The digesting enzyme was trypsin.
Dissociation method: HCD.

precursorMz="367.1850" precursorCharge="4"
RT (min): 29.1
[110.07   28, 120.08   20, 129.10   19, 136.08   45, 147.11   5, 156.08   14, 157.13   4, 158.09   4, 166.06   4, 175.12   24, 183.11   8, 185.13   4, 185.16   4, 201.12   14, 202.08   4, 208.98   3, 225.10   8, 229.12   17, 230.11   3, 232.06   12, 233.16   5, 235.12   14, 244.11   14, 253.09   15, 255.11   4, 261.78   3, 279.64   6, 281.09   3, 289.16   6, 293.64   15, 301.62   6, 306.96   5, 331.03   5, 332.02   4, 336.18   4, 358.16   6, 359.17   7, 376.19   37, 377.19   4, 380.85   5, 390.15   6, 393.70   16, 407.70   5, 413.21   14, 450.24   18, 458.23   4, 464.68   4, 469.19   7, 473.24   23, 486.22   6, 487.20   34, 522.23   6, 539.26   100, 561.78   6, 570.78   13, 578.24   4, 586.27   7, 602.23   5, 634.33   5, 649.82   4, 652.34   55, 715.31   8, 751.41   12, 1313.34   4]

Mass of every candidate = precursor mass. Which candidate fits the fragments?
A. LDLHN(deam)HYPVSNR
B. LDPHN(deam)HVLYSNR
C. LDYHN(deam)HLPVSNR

Candidate B. Matched fragment ions of the b and y series: 5 for A, 13 for B and 5 for C.

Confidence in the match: 99%
Annotated peaks: {"y4": 539.26, "y5": 652.34, "immonium Y": 136.08, "y3": 376.19, "int PHN(deam)H": 487.20, "immonium H": 110.07, "y1": 175.12, "b2": 229.12, "int HN(deam)": 253.09, "int PH": 235.12, "a2": 201.12, "y10+++": 413.21, "y9++": 570.78, "y6": 751.41, "int HN(deam)-CO": 225.10, "b6": 715.31, "int PHN(deam)HV": 586.27, "y3-NH3": 359.17, "y9-H2O++": 561.78, "y4-NH3": 522.23, "int HN(deam)H": 390.15, "y2": 289.16, "b6++": 358.16, "b7++": 407.70, "y9+++": 380.85, "y5-H2O": 634.33, "int SN": 202.08, "y1-NH3": 158.09}